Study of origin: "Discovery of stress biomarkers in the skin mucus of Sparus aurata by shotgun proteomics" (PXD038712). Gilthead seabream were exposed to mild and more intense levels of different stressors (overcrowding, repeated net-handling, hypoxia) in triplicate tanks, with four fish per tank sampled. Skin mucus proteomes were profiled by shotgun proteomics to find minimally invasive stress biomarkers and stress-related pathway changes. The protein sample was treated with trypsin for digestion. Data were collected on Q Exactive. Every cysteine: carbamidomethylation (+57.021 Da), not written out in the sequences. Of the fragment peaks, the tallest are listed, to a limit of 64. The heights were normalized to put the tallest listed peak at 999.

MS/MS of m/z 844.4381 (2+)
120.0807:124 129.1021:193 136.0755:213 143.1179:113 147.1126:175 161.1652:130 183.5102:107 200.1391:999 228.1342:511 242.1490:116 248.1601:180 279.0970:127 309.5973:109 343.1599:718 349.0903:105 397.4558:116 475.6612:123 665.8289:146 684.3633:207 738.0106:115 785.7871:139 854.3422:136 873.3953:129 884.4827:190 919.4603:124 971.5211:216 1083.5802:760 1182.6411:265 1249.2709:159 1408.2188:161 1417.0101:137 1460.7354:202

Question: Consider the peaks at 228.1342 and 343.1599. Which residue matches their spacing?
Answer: The residue mass of aspartate (D) is 115.0269, which matches the gap of 115.0257.

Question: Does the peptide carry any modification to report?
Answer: No, nothing to report.

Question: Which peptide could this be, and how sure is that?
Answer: NIDYVAQSIHEAVTK, high, 99%

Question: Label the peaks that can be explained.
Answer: y1 at 147.1126; y2 at 248.1601; y6 at 684.3633; y8 at 884.4827; y10 at 1083.5802; y11 at 1182.6411; y13 at 1460.7354; b2 at 228.1342; b3 at 343.1599; y1-H2O at 129.1021; a2 at 200.1391; internal DY at 279.0970; immonium Y at 136.0755

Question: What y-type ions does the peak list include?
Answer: y1, y2, y6, y8, y10, y11 and y13.

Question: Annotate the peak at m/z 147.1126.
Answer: It is y1 at m/z 147.1126: the last residue (K), charge 1+.